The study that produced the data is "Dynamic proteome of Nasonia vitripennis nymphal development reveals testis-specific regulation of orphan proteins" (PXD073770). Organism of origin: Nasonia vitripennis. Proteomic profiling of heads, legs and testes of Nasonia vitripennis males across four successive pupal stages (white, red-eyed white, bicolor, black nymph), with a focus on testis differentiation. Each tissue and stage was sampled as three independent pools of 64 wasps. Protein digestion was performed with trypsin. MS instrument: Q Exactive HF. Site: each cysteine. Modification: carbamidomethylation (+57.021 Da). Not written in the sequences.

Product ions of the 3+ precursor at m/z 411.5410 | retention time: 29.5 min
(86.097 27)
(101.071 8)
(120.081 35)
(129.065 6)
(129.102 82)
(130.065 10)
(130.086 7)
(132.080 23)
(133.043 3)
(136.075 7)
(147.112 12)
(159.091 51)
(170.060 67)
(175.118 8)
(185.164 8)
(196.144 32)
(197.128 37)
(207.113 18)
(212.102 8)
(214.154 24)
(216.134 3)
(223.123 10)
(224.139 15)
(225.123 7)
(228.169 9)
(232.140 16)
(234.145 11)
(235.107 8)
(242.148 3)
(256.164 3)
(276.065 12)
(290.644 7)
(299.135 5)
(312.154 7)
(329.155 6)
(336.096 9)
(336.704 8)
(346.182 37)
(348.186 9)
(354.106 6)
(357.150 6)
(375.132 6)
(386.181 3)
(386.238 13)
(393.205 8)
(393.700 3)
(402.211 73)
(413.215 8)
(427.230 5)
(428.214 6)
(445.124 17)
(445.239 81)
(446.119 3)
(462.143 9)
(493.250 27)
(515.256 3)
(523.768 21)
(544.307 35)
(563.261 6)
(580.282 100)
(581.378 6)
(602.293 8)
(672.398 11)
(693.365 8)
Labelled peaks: {"y1 +K": 147.112, "y2 +S": 234.145, "y3 +N": 348.186, "y4 +P": 445.239, "y4++": 223.123, "y5 +V": 544.307, "y6 +K": 672.398, "y6++": 336.704, "y7++ +V": 386.238, "y9++ +CD": 523.768, "b3 +WCD": 462.143, "y1-H2O": 129.102, "y1-NH3": 130.086, "y2-H2O": 216.134, "y4-H2O": 427.230, "y4-NH3": 428.214, "y9-NH3++": 515.256, "b6-NH3++": 386.181, "internal PNS": 299.135, "internal CDV": 375.132, "immonium C(cam)": 133.043, "immonium W": 159.091}
Top hit: WCDVKVPNSK (0.99)
Formula: C54H85N15O16S | Precursor error: -0.6 ppm | Matched intensity: 35% | Bonds covered: 8 of 9 | Observed mass: 1231.601 Da
Looks chimeric with: QLSFNGR, charge 2, m/z 411.22; its peaks: y1 175.118, y2 232.140, b2 242.148, y3 346.182, y4 493.250, y5 580.282, y6 693.365